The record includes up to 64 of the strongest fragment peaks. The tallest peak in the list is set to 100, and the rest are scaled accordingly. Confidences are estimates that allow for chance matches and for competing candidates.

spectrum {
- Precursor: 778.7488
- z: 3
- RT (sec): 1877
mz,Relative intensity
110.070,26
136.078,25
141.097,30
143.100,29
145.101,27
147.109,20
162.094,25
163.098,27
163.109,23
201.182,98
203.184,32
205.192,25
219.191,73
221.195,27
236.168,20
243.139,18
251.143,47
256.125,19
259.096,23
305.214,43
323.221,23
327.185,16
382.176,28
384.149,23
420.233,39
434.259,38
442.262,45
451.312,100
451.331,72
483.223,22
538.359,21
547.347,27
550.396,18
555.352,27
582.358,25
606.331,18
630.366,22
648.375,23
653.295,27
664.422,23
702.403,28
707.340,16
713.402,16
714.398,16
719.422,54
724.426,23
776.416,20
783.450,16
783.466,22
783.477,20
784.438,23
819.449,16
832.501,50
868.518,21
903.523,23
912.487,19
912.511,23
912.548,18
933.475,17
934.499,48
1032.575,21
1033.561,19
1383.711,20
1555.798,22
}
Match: [iTRAQ8plex]-HILDEIENGGPAAMMK[iTRAQ8plex], very likely, 90%
Matched intensity: 17% | Backbone bonds with an ion: 7 of 15 | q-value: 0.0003 | Precursor neutral mass: 2333.225 Da
Annotated peaks: y1+ at 451.312, y2+ at 582.358, y3+ at 713.402, y4+ at 784.438, b2+ at 555.352, b4+ at 783.466, b5+ at 912.511, b15-H2O++ at 933.475, imm(H) at 110.070, tag ion at 305.214

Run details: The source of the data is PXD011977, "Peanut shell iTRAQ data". The sample comes from Arachis hypogaea. Conditions of this sample: run type: fraction series; material: shell; extract: high-pH reversed-phase peptide fraction; itraq channels: mixed treatment conditions. Enzymatic digestion was performed using trypsin. Instrument | TripleTOF 5600.